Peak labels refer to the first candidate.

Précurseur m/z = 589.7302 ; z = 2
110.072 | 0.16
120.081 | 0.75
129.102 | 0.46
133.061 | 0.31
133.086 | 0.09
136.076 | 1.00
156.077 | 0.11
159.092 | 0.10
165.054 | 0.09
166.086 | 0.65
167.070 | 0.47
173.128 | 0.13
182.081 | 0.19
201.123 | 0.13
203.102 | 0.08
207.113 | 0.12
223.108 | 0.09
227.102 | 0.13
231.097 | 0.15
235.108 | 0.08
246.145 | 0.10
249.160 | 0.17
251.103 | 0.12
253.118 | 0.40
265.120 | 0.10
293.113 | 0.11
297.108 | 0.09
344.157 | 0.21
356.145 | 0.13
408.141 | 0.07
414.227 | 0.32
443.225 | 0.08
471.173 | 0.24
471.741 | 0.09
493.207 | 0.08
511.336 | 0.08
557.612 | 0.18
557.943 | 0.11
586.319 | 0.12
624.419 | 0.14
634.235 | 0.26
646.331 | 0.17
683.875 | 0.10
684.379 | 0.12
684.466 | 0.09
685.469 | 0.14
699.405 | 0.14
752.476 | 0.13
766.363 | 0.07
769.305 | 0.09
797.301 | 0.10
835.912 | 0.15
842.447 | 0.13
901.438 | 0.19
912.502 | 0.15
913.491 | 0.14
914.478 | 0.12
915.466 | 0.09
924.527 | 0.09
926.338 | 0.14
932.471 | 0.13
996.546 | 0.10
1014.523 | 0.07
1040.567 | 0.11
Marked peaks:
136.076: immonium Y
120.081: immonium F
166.086: y1
253.118: y2
634.235: b5
471.173: internal PEED
926.338: b7
356.145: internal PEE
797.301: b6
769.305: a6
235.108: y2-H2O
408.141: internal EDY
Ranked matches:
1. YPEEDYESF - 0.98
Error: +0.6 ppm
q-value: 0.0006
Organism: Homo sapiens
Observed mass: 1177.446 Da

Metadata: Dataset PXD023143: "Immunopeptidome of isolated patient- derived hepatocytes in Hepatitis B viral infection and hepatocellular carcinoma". The material is from Homo sapiens. HLA-I immunoprecipitation from isolated hepatocytes; peptides eluted with 0.15% TFA, 10 kDa filtered, C18/HLB desalted; nanoLC (50 cm C18, 2 h gradient) on Orbitrap Fusion Lumos, positive mode, DDA with HCD fragmentation. Sample conditions: extract: HLA-I bound peptides (immunoprecipitation). A protease was not used on the sample before the peptides were measured. Which instrument and fragmentation? Orbitrap Fusion Lumos and HCD.